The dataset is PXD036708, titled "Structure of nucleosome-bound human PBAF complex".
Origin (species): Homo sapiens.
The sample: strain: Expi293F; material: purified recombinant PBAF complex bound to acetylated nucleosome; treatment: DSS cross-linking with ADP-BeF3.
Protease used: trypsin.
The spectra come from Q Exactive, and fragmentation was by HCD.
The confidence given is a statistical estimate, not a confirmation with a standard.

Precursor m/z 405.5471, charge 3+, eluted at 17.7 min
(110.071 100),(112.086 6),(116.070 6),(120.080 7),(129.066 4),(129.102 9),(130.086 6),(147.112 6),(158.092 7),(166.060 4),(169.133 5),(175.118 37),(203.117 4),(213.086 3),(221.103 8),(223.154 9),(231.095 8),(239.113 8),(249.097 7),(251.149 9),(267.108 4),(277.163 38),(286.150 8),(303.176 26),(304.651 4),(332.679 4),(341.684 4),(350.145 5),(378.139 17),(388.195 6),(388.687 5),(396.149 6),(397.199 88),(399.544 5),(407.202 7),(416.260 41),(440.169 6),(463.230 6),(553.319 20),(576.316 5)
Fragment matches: none made
Hits: no confident match
Precursor neutral mass: 1213.619 Da